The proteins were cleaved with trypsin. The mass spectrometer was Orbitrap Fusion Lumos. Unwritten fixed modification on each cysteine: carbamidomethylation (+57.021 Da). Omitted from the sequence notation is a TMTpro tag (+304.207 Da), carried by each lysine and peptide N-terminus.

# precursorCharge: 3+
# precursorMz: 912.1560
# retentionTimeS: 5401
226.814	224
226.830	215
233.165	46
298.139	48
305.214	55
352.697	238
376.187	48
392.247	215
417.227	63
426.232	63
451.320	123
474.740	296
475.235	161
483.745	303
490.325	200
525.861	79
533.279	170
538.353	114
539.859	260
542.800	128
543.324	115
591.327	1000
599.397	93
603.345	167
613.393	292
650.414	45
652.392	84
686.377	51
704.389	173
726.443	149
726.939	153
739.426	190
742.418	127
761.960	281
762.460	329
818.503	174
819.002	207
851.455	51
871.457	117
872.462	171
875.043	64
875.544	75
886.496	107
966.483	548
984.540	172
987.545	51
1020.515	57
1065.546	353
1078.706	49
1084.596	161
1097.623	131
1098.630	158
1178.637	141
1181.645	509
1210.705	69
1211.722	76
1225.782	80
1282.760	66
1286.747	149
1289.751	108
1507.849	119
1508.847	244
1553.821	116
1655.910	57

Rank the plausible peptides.
SPNTFDVIFLDPPTFSNSK [0.99]

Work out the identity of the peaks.
y8^2 591.327
b6 966.483
y8 1181.645
b7 1065.546
b1 392.247
y4 739.426
b4 704.389
b3 603.345
y7 1084.596
b8 1178.637
y7^2 542.800
y1 451.320
b11 1553.821
y2 538.353
y5 886.496
y3 652.392
cleaved tag 305.214
b5 851.455
y6 987.545
b4-H2O 686.377
int(FLD) 376.187
Likely co-fragmented peptide: KLEVFPEALLIEAQPLTGR, charge 3, m/z 911.54; its peaks: y5 543.324, y7 742.418, y8 871.457, y9 984.540, b4 1078.706, y10 1097.623, b5 1225.782, y14 1507.849